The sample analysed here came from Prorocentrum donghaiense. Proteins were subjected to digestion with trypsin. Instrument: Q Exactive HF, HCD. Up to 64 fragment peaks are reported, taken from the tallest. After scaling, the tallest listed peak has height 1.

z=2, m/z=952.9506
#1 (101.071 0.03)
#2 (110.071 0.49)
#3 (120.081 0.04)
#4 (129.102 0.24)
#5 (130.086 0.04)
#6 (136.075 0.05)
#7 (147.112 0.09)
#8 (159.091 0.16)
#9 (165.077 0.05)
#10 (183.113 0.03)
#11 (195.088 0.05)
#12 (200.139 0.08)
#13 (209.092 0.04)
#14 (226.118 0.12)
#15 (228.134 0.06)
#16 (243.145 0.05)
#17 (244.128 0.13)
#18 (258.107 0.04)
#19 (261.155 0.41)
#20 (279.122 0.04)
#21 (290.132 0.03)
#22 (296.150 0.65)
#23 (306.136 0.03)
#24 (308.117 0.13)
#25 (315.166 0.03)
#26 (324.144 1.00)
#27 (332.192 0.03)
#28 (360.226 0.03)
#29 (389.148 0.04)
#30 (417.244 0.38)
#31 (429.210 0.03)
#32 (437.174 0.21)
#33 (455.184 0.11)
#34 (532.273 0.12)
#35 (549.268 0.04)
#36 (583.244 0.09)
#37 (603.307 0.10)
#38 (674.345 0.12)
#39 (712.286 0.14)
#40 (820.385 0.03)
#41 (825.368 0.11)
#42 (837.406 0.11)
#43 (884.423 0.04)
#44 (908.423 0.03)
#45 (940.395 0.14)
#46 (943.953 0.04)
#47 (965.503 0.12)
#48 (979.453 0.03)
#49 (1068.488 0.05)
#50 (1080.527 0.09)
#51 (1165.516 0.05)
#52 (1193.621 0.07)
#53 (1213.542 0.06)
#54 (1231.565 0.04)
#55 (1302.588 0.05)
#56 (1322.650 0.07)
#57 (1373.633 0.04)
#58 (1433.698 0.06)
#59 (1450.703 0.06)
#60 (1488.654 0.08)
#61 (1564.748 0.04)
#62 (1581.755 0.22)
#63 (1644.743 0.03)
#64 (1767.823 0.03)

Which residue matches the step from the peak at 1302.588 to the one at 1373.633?
A residue mass of 71.037, that of alanine (A), matches the observed gap of 71.045.

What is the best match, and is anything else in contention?
HWMQEIDKYAADGVNK
Est. probability: 99%

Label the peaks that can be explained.
324.14 (b2), 296.15 (a2), 110.07 (immonium H), 261.16 (y2), 417.24 (y4), 129.10 (y1-H2O), 1581.76 (y14), 437.17 (b3-H2O), 159.09 (immonium W), 940.40 (b7), 712.29 (b5), 244.13 (y2-NH3), 965.50 (y9), 532.27 (y5), 674.35 (y7), 825.37 (b6), 455.18 (b3), 837.41 (y8), 603.31 (y6), 147.11 (y1), 583.24 (b4), 1080.53 (y10), 1488.65 (b12), 1322.65 (y12), 1193.62 (y11), 1450.70 (y13), 1433.70 (y13-NH3), 1213.54 (b9-H2O), 136.08 (immonium Y), 243.15 (y2-H2O), 1068.49 (b8), 1302.59 (b10), 943.95 (p-H2O 2+), 130.09 (y1-NH3), 389.15 (int. MQE), 258.11 (int. QE), 1373.63 (b11), 884.42 (y15 2+), 1231.57 (b9), 360.23 (y3), 1644.74 (b14), 306.14 (b2-H2O), 101.07 (immonium Q), 820.39 (y8-NH3), 1767.82 (y15)

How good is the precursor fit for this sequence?
Calculation gives m/z 952.9516, hence an error of -1.1 ppm.

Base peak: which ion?
The identity of the m/z 324.144 peak is b2: the first 2 residues (HW), charge 1+.

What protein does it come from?
Ras-related protein Rab-1A (PCOR1329_LOCUS84119, A0ABN9YAM9, Prorocentrum cordatum), residues 128 to 143.

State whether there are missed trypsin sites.
Missed cleavages: 1; C-terminal to K8.